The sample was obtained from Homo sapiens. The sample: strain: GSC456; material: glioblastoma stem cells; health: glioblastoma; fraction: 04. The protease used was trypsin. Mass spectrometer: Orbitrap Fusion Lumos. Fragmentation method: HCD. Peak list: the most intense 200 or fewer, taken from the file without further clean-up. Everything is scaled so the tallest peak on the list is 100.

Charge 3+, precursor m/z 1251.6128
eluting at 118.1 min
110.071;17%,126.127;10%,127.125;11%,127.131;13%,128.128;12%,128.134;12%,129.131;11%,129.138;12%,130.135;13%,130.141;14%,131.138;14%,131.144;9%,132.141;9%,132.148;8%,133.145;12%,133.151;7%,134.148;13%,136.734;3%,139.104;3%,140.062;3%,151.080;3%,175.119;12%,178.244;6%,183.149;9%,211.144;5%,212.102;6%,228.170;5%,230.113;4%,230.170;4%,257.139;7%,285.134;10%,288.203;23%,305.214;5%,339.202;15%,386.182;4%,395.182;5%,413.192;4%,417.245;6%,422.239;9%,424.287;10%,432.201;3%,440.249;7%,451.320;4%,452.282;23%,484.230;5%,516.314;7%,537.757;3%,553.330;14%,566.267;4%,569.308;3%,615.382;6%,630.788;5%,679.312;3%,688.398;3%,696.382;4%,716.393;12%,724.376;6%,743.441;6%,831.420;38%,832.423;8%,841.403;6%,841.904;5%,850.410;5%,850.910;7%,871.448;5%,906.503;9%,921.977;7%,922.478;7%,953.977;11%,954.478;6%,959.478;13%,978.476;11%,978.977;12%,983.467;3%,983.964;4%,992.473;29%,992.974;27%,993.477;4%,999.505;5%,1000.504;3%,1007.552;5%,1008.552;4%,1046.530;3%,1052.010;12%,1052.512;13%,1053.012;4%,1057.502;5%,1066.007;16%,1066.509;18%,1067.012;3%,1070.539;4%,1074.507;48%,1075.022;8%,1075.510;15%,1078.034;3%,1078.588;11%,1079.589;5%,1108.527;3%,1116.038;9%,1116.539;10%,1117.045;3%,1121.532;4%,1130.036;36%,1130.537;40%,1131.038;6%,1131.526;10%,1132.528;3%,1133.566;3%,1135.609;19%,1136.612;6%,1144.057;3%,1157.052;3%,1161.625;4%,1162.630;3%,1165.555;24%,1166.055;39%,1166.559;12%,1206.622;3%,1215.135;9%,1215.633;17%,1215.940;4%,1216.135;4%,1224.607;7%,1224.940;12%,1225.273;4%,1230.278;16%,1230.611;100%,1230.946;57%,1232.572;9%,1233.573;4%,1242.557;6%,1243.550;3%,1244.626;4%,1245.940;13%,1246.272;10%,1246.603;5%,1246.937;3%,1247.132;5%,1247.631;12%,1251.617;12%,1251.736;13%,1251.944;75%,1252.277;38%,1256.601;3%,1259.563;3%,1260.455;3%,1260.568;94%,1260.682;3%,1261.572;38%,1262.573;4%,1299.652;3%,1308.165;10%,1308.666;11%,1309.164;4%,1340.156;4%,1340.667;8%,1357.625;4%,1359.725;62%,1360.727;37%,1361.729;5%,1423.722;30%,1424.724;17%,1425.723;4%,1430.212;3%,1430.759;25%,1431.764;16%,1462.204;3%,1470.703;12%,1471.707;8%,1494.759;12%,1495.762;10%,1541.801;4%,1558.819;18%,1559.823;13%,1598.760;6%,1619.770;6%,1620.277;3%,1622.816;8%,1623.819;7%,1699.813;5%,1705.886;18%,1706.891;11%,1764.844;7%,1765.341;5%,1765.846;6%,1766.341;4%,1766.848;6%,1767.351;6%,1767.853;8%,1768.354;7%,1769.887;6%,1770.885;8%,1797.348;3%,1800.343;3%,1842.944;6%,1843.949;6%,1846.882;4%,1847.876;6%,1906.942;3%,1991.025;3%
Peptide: [+304.2071]-FTYDQDGEPIQTFHFQAPTM[+15.9949]ATYQVVELR (high, 99%)
Mods: a TMTpro tag on the N-terminus and oxidation on M20 | Precursor error: +0.3 ppm | Intensity explained: 71% | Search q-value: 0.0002 | Neutral mass: 3751.817 Da | Order not shown by the fragments: P18-M20
Assignments: 110.071 (imm. H), 126.127 (reporter), 127.125 (reporter), 127.131 (reporter), 128.128 (reporter), 128.134 (reporter), 129.131 (reporter), 129.138 (reporter), 130.135 (reporter), 130.141 (reporter), 131.138 (reporter), 131.144 (reporter), 132.141 (reporter), 132.148 (reporter), 133.145 (reporter), 133.151 (reporter), 134.148 (reporter), 175.119 (y1), 183.149 (internal-PI-CO), 211.144 (internal-PI), 212.102 (internal-QT-H2O), 230.113 (internal-QT), 257.139 (internal-FH-CO), 285.134 (internal-FH), 288.203 (y2), 305.214 (cleaved tag), 339.202 (internal-PIQ), 386.182 (internal-TFH), 413.192 (internal-HFQ), 417.245 (y3), 424.287 (a1), 432.201 (internal-FHF), 440.249 (internal-PIQT), 452.282 (b1), 484.230 (internal-HFQA), 516.314 (y4), 553.330 (b2), 615.382 (y5), 688.398 (a3), 716.393 (b3), 724.376 (internal-PIQTFH), 743.441 (y6), 831.420 (b4), 832.423 (b4+i), 906.503 (y7), 921.977 (y16-CH4SO²⁺), 922.478 (y16-CH4SO²⁺+i), 953.977 (y16²⁺), 954.478 (y16²⁺+i), 959.478 (b5), 983.467 (b14-H2O²⁺), 983.964 (b14-H2O²⁺+i), 992.473 (b14²⁺), 992.974 (b14²⁺+i), 993.477 (b14²⁺+2i), 1007.552 (y8), 1008.552 (y8+i), 1057.502 (b15-NH3²⁺), 1066.007 (b15²⁺), 1066.509 (b15²⁺+i), 1067.012 (b15²⁺+2i), 1074.507 (b6), 1075.510 (b6+i), 1078.034 (y18²⁺), 1078.588 (y9), 1079.589 (y9+i), 1121.532 (b16-NH3²⁺), 1130.036 (b16²⁺), 1130.537 (b16²⁺+i), 1131.038 (b16²⁺+2i), 1131.526 (b7), 1132.528 (b7+i), 1157.052 (b17-NH3²⁺), 1161.625 (y10-CH4SO), 1162.630 (y10-CH4SO+i), 1165.555 (b17²⁺), 1166.055 (b17²⁺+i), 1166.559 (b17²⁺+2i), 1215.135 (y21-CH4SO²⁺), 1215.633 (y21-CH4SO²⁺+i), 1216.135 (y21-CH4SO²⁺+2i), 1230.278 (parent-CH4SO³⁺), 1232.572 (a8), 1233.573 (a8+i), 1242.557 (b8-H2O), 1243.550 (b8-H2O+i), 1245.940 (parent-NH3³⁺), 1246.272 (parent-NH3³⁺+i), 1246.603 (parent-NH3³⁺+2i), 1246.937 (parent-NH3³⁺+3i), 1247.132 (y21²⁺), 1247.631 (y21²⁺+i), 1251.617 (parent³⁺), 1260.568 (b8), 1261.572 (b8+i), 1262.573 (b8+2i), 1308.165 (y23-CH4SO²⁺), 1308.666 (y23-CH4SO²⁺+i), 1309.164 (y23-CH4SO²⁺+2i), 1340.156 (y23²⁺), 1340.667 (y23²⁺+i), 1357.625 (b9), 1359.725 (y12-CH4SO), 1360.727 (y12-CH4SO+i), 1361.729 (y12-CH4SO+2i), 1423.722 (y12), 1424.724 (y12+i), 1425.723 (y12+2i), 1430.759 (y13-CH4SO), 1431.764 (y13-CH4SO+i), 1470.703 (b10), 1471.707 (b10+i), 1494.759 (y13), 1495.762 (y13+i), 1558.819 (y14-CH4SO), 1559.823 (y14-CH4SO+i), 1598.760 (b11), 1622.816 (y14), 1623.819 (y14+i), 1699.813 (b12), 1705.886 (y15-CH4SO), 1706.891 (y15-CH4SO+i), 1769.887 (y15), 1770.885 (y15+i), 1842.944 (y16-CH4SO), 1843.949 (y16-CH4SO+i), 1846.882 (b13), 1847.876 (b13+i), 1906.942 (y16)